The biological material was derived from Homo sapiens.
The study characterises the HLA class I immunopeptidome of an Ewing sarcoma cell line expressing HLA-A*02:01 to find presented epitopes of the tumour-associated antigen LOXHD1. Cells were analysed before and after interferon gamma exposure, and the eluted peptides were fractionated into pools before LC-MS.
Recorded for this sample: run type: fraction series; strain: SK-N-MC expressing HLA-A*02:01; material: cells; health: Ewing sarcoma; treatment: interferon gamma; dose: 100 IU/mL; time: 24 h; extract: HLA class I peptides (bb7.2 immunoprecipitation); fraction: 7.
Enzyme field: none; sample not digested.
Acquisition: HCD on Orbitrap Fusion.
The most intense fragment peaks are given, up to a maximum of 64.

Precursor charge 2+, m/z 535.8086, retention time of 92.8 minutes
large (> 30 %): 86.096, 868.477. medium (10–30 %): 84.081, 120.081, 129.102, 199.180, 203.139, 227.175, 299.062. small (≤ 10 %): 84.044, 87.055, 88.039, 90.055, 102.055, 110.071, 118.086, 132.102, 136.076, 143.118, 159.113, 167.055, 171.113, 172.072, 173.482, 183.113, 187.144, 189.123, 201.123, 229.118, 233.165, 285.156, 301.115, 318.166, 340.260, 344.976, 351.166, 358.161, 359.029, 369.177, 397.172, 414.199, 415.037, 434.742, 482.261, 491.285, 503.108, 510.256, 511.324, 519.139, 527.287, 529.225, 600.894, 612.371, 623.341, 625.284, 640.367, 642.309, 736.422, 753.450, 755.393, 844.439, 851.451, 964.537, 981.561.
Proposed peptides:
1) ILIGNELDLA (prob. 75%)
2) ANVELILDIA (prob. 25%)
More than one peptide fits the precursor and some of the fragments.
Neutral mass: 1069.603 Da
Peak annotations (top candidate):
  84.044 immonium E-H2O
  86.096 immonium L/I
  87.055 immonium N
  88.039 immonium D
  90.055 y1
  102.055 immonium E
  143.118 internal-IG-CO
  171.113 internal-IG
  172.072 internal-GN
  199.180 a2
  201.123 internal-LD-CO
  203.139 y2
  227.175 b2
  229.118 internal-LD
  285.156 internal-IGN
  301.115 internal-GNE
  318.166 y3
  340.260 b3
  358.161 internal-ELD
  414.199 internal-IGNE
  511.324 b5
  612.371 a6
  623.341 b6-NH3
  640.367 b6
  736.422 b7-NH3
  753.450 b7
  844.439 y8
  851.451 b8-NH3
  868.477 b8
  964.537 b9-NH3
  981.561 b9